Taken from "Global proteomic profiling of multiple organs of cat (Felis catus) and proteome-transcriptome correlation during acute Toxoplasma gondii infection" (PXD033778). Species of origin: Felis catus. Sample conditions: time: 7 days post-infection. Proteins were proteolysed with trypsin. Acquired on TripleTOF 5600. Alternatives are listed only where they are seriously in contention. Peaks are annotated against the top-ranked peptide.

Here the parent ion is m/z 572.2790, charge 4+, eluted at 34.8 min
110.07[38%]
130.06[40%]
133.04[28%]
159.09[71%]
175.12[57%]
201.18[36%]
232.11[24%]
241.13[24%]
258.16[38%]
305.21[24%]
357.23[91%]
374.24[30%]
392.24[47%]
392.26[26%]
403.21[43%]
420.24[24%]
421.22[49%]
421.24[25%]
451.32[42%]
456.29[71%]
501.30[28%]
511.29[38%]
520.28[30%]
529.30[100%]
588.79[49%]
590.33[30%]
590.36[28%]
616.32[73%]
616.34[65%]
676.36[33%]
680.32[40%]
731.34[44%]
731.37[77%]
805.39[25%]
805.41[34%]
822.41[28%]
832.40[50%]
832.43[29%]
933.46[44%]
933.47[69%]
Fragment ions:
175.12 y1
421.22 y3
520.28 y4
680.32 y5
392.24 b1
529.30 b2
805.41 b4
403.21 b4²⁺
933.47 b5
588.79 b7²⁺
258.16 y2-CH4SO
357.23 y3-CH4SO
456.29 y4-CH4SO
832.40 y7-CH4SO
511.29 b2-H2O
501.30 a2
110.07 Imm-H
133.04 Imm-C(cam)
159.09 Imm-W
ID: [iTRAQ8plex]-SHFEQWGTLTDC[Carbamidomethyl]VVM[Oxidation]R (prob. 0.50); or [iTRAQ8plex]-SHFEQWGTITDC[Carbamidomethyl]VVM[Oxidation]R (prob. 0.50)
Mass alone cannot separate the I and L versions.